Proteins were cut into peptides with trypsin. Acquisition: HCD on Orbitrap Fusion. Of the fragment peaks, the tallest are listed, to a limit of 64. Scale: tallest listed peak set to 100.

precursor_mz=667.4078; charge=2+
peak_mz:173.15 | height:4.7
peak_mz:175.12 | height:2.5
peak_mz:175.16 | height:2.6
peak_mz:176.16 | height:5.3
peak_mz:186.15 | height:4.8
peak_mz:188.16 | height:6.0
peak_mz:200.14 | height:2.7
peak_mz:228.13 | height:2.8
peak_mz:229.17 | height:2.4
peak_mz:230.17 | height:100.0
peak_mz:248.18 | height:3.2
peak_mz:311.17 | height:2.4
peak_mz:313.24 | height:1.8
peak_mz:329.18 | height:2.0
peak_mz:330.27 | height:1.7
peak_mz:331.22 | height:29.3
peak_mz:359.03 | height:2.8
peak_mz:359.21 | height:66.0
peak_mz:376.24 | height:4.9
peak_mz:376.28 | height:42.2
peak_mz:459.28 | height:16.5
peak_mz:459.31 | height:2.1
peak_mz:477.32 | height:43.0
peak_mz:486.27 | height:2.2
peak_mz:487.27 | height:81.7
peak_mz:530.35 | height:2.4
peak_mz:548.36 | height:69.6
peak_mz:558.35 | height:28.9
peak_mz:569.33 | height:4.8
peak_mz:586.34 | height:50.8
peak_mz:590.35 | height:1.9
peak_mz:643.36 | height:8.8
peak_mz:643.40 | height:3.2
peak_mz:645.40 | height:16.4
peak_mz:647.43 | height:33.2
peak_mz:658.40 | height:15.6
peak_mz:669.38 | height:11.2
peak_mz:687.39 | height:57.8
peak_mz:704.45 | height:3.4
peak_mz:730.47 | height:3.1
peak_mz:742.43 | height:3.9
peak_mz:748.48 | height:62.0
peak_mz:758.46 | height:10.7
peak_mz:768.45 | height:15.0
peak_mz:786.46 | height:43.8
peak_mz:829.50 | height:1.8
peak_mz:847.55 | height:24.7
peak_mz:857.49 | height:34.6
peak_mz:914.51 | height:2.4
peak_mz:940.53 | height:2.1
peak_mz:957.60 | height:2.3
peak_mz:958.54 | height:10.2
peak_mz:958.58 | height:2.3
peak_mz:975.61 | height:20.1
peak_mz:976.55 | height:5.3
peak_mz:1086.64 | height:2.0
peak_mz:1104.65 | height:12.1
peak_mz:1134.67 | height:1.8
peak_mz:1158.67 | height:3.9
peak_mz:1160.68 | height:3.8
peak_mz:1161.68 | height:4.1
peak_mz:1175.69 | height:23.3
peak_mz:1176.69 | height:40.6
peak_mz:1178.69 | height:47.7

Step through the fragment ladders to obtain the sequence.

The uncharged mass of the precursor at m/z 667.4078 (2+) is 1332.801 Da.

y series (read from the C-terminus; start 19.018, water plus a proton):
y1 376.28: +357.26 = K(+229.16)
y2 477.32: +101.04 = T
y3 548.36: +71.04 = A
y4 647.43: +99.07 = V
y5 748.48: +101.05 = T
y6 847.55: +99.07 = V
y7 975.61: +128.06 = Q
What remains between the final y ion and the whole peptide (MH+)? 358.20 = E with the terminal +229.16

b fragments, read from the N-terminus, starting with one proton (1.007):
b1 359.21: +358.20 = E with the terminal +229.16
b2 487.27: +128.06 = Q
b3 586.34: +99.07 = V
b4 687.39: +101.05 = T
b5 786.46: +99.07 = V
b6 857.49: +71.03 = A
b7 958.54: +101.05 = T
Gap between the last b ion and the whole peptide (MH+, less water): 357.26 = K(+229.16)

The matched peptide is (tmt)-EQVTVATK(tmt), calculated mass 1332.802 Da.

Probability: 99%
Ion assignments:
* 376.28 = y1 +K(tmt)
* 477.32 = y2 +T
* 548.36 = y3 +A
* 647.43 = y4 +V
* 748.48 = y5 +T
* 847.55 = y6 +V
* 975.61 = y7 +Q
* 359.21 = b1 +(tmt)-E
* 487.27 = b2 +Q
* 586.34 = b3 +V
* 687.39 = b4 +T
* 786.46 = b5 +V
* 857.49 = b6 +A
* 958.54 = b7 +T
* 459.31 = y2-H2O
* 530.35 = y3-H2O
* 730.47 = y5-H2O
* 957.60 = y7-H2O
* 958.58 = y7-NH3
* 669.38 = b4-H2O
* 768.45 = b5-H2O
* 940.53 = b7-H2O
* 331.22 = a1
* 459.28 = a2
* 558.35 = a3
* 758.46 = a5
* 829.50 = a6
* 658.40 = prec-H2O++
* 200.14 = QV-CO internal
* 228.13 = QV internal
* 311.17 = QVT-H2O internal
* 329.18 = QVT internal
* 230.17 = tag ion